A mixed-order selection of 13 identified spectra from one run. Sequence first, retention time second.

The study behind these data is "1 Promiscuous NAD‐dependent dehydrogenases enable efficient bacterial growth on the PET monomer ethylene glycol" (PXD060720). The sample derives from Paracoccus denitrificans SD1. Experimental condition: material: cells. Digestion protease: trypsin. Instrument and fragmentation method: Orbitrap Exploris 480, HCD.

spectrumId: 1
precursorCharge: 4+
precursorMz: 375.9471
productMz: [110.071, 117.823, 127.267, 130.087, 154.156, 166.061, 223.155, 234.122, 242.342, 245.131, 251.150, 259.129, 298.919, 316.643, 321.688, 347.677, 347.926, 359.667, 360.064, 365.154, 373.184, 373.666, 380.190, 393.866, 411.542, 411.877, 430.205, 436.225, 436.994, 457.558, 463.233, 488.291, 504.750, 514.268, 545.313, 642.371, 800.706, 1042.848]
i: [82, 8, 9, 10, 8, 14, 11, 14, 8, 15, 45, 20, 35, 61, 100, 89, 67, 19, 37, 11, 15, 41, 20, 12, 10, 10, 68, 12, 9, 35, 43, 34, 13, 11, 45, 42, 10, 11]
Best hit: LHELHDNPGANRK [0.99]
Peak annotations:
321.69,y6²⁺
347.68,y12⁴⁺
110.07,immonium H
430.21,b7²⁺
347.93,y12⁴⁺ iso1
545.31,y5
251.15,b2
463.23,y12³⁺
642.37,y6
488.29,y4
380.19,b3
373.18,b6²⁺
504.75,y9²⁺
436.23,y8²⁺
223.16,a2
130.09,y1-NH3
Recorded at 10.5 min

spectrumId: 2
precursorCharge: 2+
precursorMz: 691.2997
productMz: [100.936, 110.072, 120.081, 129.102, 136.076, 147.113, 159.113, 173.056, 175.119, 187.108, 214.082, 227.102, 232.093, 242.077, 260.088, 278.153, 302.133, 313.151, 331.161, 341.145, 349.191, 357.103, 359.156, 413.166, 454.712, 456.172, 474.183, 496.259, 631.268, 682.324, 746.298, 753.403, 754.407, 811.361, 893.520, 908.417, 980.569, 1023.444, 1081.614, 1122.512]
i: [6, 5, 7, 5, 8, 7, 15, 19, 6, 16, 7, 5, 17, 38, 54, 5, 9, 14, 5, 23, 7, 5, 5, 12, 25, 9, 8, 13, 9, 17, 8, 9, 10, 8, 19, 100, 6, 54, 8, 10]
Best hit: DGSVDPEADFAMK [0.99]
Peak annotations:
908.42,y8
1023.44,y9
260.09,b3
242.08,b3-H2O
454.71,y8²⁺
341.15,b4-H2O
173.06,b2
232.09,a3
682.32,y6
187.11,int. SV
159.11,int. SV-CO
496.26,y4
413.17,int. DPEA
1122.51,y10
302.13,int. SVD
631.27,int. PEADFA
456.17,b5-H2O
474.18,b5
811.36,y7
147.11,y1
120.08,immonium F
349.19,y3
331.16,a4
129.10,y1-H2O
227.10,int. PE
278.15,y2
359.16,b4
Recorded at 47.9 min

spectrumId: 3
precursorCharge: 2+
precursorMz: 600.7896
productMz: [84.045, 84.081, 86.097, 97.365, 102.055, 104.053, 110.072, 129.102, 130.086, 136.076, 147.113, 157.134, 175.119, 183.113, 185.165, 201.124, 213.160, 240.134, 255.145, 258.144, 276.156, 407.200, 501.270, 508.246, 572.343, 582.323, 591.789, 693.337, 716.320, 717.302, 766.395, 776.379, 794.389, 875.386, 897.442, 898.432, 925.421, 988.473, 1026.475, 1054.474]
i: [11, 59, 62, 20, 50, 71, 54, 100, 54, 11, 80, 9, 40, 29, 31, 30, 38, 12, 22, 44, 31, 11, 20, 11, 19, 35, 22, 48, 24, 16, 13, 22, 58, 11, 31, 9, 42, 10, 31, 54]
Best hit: RMYLETMEK [0.99]
Peak annotations:
129.10,y1-H2O
147.11,y1
104.05,immonium M
86.10,immonium L/I
84.08,immonium K-NH3
794.39,b6
130.09,y1-NH3
1054.47,b8
102.06,immonium E
693.34,b5
258.14,y2-H2O
925.42,b7
1026.48,y8-H2O
276.16,y2
776.38,b6-H2O
591.79,p-H2O²⁺
766.40,a6
508.25,y4
136.08,immonium Y
407.20,y3
84.05,immonium E-H2O
Recorded at 31.8 min

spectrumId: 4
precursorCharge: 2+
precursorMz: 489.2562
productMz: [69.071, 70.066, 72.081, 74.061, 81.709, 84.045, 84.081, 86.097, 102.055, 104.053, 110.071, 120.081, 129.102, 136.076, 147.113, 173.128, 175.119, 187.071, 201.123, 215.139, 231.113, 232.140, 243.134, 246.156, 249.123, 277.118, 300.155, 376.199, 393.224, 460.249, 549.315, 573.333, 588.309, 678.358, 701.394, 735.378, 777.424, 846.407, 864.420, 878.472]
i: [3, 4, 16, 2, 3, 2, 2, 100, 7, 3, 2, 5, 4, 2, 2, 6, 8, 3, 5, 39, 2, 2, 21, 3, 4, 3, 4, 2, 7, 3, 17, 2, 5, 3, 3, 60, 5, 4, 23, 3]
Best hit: IEGEGVFAR [0.99]
Peak annotations:
86.10,immonium L/I
735.38,y7
215.14,a2
864.42,y8
243.13,b2
549.32,y5
72.08,immonium V
175.12,y1
393.22,y3
102.06,immonium E
120.08,immonium F
300.16,b3
846.41,y8-H2O
678.36,y6
187.07,int. EG
246.16,y2
376.20,y3-NH3
84.05,immonium E-H2O
Recorded at 33.1 min

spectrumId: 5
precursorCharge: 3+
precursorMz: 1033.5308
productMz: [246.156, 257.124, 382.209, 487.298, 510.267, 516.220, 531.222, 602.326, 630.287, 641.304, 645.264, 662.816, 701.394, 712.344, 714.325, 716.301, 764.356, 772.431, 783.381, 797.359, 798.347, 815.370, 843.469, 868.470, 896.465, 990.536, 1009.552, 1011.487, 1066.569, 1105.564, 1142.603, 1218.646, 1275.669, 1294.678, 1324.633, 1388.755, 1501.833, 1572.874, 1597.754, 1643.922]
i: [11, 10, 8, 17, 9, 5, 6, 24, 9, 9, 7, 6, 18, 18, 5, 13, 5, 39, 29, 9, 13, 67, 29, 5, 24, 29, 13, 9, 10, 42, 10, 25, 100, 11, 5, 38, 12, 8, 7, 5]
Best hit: GQAMQEAVPVGQGAMAAILGLDFAAVDQIAR [0.99]
Peak annotations:
1275.67,y12
815.37,b8
1105.56,y10
772.43,y7
1388.76,y13
843.47,y8
990.54,y9
1218.65,y11
602.33,y5
701.39,y6
487.30,y4
798.35,b8-NH3
716.30,b7
1501.83,y14
246.16,y2
1142.60,y23²⁺
257.12,b3
510.27,int. PVGQGA
1011.49,b10
797.36,b8-H2O
1572.87,y15
382.21,int. PVGQ
1597.75,b17
645.26,b6
1643.92,y16
516.22,b5
1324.63,b14
Recorded at 117.4 min

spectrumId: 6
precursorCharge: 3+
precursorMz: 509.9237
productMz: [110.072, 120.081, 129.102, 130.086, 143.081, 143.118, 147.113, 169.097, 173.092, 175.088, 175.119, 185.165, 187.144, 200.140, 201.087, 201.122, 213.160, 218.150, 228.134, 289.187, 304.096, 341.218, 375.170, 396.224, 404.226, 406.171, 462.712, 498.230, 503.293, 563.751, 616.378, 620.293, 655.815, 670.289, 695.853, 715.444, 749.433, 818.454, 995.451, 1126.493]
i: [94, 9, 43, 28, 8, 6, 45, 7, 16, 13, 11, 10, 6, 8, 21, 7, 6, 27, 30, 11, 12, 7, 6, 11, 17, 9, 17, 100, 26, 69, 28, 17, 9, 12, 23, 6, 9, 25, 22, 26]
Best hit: HGDRSEELAMIAAK [0.99]
Peak annotations:
498.23,b9²⁺
110.07,immonium H
563.75,b10²⁺
147.11,y1
129.10,y1-H2O
130.09,y1-NH3
218.15,y2
1126.49,b10
695.85,y13²⁺
995.45,b9
462.71,b8²⁺
620.29,b11²⁺
289.19,y3
655.82,b12²⁺
406.17,b7²⁺
143.08,int. AA
200.14,y2-H2O
201.12,y2-NH3
Recorded at 34.4 min

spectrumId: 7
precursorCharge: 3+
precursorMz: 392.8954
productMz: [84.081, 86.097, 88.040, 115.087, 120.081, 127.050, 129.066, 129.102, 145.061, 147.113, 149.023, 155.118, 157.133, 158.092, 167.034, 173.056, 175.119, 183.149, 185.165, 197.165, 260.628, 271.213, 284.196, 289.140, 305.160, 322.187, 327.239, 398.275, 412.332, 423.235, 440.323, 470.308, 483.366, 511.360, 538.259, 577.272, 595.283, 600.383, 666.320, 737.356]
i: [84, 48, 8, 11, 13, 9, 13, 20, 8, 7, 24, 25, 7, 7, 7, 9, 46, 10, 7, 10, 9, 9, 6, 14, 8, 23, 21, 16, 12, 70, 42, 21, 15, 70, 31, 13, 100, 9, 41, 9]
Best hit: KVVIAAGDTFR [0.99]
Peak annotations:
595.28,y5
84.08,immonium K-NH3
423.24,y3
511.36,b5
86.10,immonium L/I
175.12,y1
440.32,b4
666.32,y6
538.26,y4
155.12,b3-H2O²⁺
322.19,y2
327.24,b3
483.37,a5
289.14,y5-H2O²⁺
577.27,y5-H2O
120.08,immonium F
129.07,int. AG
737.36,y7
260.63,y4-H2O²⁺
173.06,int. GD
88.04,immonium D
305.16,y2-NH3
145.06,int. GD-CO
158.09,y1-NH3
284.20,int. VIA
Recorded at 34.0 min

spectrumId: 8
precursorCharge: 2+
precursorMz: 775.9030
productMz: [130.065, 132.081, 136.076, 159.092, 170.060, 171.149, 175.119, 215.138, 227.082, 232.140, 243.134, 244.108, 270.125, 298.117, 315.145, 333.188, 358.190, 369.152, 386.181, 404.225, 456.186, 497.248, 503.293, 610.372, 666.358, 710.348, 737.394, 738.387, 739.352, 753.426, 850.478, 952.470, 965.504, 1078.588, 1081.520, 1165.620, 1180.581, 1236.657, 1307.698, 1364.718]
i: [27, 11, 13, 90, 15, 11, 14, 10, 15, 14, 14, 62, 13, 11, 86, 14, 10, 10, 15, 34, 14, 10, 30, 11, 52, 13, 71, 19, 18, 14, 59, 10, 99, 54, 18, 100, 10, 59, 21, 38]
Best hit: WGAASLDLAYVATGR [0.99]
Peak annotations:
1165.62,y11
965.50,y9
159.09,immonium W
315.15,b3
737.39,y7
244.11,b2
1236.66,y12
850.48,y8
1078.59,y10
666.36,y6
1364.72,y14
404.23,y4
503.29,y5
1307.70,y13
386.18,b4
232.14,y2
175.12,y1
333.19,y3
136.08,immonium Y
358.19,a4
Recorded at 81.0 min

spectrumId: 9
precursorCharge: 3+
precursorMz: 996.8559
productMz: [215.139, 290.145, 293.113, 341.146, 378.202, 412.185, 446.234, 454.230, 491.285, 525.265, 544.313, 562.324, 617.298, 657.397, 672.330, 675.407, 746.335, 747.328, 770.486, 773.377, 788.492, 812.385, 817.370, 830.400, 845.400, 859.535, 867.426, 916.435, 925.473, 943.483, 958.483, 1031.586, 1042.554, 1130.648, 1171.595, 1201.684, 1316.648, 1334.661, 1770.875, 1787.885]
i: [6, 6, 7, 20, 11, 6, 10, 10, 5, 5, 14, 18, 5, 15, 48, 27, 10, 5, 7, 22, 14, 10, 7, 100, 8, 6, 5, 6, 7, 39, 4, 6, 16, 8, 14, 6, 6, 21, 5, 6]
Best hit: TLYLALIADGVAPDQIYEVLGTPEGVDR [0.99]
Peak annotations:
830.40,y8
672.33,y6
943.48,y9
675.41,b6
773.38,y7
1334.66,y12
341.15,int. PDQ
562.32,b5
1042.55,y10
657.40,b6-H2O
788.49,b7
1171.60,y11
544.31,b5-H2O
378.20,b3
454.23,int. PDQI
812.39,y8-H2O
746.34,int. PDQIYE
446.23,y4
1130.65,b11
925.47,y9-H2O
293.11,int. YE
770.49,b7-H2O
859.54,b8
1787.89,y16
1031.59,b10
215.14,b2
1316.65,y12-H2O
290.15,y2
412.19,int. APDQ
1201.68,b12
491.29,b4
Recorded at 113.3 min

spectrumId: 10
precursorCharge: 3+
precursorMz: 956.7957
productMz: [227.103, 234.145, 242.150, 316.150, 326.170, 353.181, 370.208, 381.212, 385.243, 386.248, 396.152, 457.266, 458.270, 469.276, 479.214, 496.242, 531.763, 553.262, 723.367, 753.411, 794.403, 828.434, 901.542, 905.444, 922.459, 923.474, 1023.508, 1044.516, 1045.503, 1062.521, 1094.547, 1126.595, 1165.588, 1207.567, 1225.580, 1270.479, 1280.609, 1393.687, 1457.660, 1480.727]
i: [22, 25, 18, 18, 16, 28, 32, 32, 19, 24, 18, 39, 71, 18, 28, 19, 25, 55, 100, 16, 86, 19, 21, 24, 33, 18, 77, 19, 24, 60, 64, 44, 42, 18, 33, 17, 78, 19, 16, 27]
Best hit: QLQVGSQSYAYYSIDAATQAGLGDFSK [0.99]
Peak annotations:
723.37,y7
794.40,y8
1280.61,y13
1023.51,y10
1094.55,y11
1062.52,b10
553.26,y5
1165.59,y12
1225.58,b11
922.46,y9
381.21,y3
370.21,b3
353.18,b3-NH3
479.21,y4-NH3
1480.73,y15
234.15,y2
1045.50,b10-NH3
905.44,y9-NH3
1393.69,y14
496.24,y4
1044.52,b10-H2O
469.28,b4
242.15,b2
1207.57,b11-H2O
316.15,int. SID
1457.66,b13-H2O
Recorded at 87.7 min

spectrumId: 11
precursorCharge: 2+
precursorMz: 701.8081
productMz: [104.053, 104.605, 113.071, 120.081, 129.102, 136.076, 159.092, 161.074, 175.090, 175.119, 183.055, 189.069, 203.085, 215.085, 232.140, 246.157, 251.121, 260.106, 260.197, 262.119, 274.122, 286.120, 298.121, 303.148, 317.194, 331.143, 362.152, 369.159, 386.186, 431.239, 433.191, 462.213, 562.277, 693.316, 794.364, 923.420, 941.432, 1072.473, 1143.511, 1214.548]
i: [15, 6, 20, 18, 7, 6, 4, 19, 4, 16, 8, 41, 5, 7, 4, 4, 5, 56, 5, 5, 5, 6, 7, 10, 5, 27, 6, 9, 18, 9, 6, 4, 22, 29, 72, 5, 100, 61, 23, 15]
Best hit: GMAAMFTMMNAAR [0.99]
Peak annotations:
941.43,y8
794.36,y7
1072.47,y9
260.11,b3
189.07,b2
693.32,y6
331.14,b4
1143.51,y10
562.28,y5
161.07,a2
120.08,immonium F
175.12,y1
104.05,immonium M
1214.55,y11
303.15,a4
431.24,y4
274.12,int. MAA
923.42,y8-H2O
317.19,y3
203.09,int. MA
175.09,int. MA-CO
462.21,y8-H2O²⁺
246.16,y2
Recorded at 79.8 min

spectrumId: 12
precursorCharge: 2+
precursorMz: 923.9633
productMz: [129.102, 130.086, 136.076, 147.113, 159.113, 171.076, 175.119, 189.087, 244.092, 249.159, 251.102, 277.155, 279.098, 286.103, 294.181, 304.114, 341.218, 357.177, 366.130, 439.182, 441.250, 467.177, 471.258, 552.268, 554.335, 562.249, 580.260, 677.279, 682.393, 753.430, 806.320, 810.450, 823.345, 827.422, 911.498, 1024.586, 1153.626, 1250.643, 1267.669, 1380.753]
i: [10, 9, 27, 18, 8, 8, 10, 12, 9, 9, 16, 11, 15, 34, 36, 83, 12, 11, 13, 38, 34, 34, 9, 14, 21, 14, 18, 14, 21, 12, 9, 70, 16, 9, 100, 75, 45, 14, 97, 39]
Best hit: TSDYLNELTGAQLFFK [0.99]
Peak annotations:
911.50,y8
1267.67,y11
304.11,b3
1024.59,y9
810.45,y7
1153.63,y10
1380.75,y12
439.18,a4
294.18,y2
441.25,y3
286.10,b3-H2O
467.18,b4
136.08,immonium Y
554.34,y4
682.39,y5
147.11,y1
580.26,b5
823.35,b7
251.10,int. DY-CO
279.10,int. DY
1250.64,y11-NH3
677.28,b6-NH3
562.25,b5-H2O
552.27,a5
366.13,int. SDY
189.09,b2
753.43,y6
357.18,int. LNE
277.16,y2-NH3
129.10,y1-H2O
130.09,y1-NH3
244.09,int. NE
806.32,b7-NH3
171.08,b2-H2O
Recorded at 98.4 min

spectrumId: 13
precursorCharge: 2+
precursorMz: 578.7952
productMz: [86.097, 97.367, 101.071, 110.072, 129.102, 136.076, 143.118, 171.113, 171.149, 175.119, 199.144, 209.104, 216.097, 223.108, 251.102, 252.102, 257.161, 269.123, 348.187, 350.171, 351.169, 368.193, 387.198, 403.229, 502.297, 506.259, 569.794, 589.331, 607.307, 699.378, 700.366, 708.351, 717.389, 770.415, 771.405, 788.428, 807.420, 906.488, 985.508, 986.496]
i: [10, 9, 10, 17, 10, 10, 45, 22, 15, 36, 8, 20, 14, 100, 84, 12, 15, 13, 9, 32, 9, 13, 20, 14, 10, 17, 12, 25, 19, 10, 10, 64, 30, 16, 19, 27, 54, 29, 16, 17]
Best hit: SYVVTTGTGSGK [0.99]
Peak annotations:
223.11,a2
251.10,b2
708.35,b7
807.42,y9
350.17,b3
906.49,y10
607.31,y7
506.26,y6
171.15,int. VV-CO
216.10,int. GTG
569.79,p-H2O²⁺
136.08,immonium Y
129.10,y1-H2O
348.19,y4
199.14,int. VV
Recorded at 18.2 min